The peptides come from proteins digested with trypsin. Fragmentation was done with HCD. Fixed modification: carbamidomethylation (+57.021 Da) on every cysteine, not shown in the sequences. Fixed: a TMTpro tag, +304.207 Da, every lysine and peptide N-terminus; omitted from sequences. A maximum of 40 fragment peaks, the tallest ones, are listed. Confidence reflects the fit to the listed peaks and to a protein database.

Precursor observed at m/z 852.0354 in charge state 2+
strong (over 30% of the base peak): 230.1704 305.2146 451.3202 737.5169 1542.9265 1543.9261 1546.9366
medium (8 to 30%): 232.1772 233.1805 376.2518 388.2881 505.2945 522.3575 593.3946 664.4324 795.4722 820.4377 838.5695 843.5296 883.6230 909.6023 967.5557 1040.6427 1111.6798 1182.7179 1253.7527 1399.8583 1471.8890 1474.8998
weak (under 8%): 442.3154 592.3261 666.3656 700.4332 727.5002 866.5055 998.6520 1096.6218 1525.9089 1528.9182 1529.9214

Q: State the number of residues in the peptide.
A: It contains 7 residues.

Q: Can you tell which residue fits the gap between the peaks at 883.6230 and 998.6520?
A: Measured gap 115.0290 versus residue mass 115.0269: a match to aspartate (D).

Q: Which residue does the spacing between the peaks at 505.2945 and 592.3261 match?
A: The match is serine (S): gap 87.0316, residue mass 87.0320.

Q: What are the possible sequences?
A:
* AESIDKK (confidence 90%)

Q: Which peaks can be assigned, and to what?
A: 451.32 (y1); 883.62 (y2); 998.65 (y3); 376.25 (b1); 505.29 (b2); 592.33 (b3); 820.44 (b5); 305.21 (intact tag)
Likely also present: KTAMAAAK (2+), giving 522.36 (y2); 593.39 (y3); 664.43 (y4); 795.47 (y5); 838.57 (b2); 866.51 (y6); 909.60 (b3); 967.56 (y7); 1040.64 (b4); 1111.68 (b5); 1182.72 (b6); 1253.75 (b7)